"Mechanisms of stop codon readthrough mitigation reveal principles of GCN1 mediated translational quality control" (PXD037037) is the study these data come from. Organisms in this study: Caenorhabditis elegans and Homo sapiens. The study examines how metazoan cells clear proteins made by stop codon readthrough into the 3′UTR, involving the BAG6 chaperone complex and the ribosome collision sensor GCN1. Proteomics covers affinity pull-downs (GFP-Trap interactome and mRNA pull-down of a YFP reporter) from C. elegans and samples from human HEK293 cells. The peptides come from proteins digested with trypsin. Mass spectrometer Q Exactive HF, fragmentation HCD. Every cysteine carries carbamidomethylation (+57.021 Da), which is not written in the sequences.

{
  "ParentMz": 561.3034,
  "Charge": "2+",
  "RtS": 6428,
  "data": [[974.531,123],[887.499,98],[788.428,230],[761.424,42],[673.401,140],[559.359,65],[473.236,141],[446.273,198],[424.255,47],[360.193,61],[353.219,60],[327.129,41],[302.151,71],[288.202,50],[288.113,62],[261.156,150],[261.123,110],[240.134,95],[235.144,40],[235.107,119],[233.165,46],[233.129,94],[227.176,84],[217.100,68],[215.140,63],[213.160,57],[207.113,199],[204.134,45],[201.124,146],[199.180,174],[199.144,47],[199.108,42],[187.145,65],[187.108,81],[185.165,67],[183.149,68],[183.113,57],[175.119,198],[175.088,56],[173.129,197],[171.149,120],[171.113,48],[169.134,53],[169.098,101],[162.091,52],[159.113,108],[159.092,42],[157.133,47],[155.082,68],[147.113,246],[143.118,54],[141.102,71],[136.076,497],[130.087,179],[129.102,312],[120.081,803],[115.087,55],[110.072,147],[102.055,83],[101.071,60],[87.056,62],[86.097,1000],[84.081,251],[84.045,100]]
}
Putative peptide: FSVDNLGTLR - secure
Chemical formula: C49H80N14O16
Calculated monoisotopic mass: 1120.5877 Da
Bond coverage: 8 of 9
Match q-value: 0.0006
Protein's organism: Caenorhabditis elegans
Measured neutral mass: 1120.592 Da
Stretches of unproven order: G7-T8
Assigned peaks: 86.097 is imm L/I, 87.056 is imm N, 120.081 is imm F, 175.119 is y1, 207.113 is a2, 217.100 is b2-18, 235.107 is b2, 288.202 is y2, 446.273 is y4, 559.359 is y5, 673.401 is y6, 788.428 is y7, 887.499 is y8, 974.531 is y9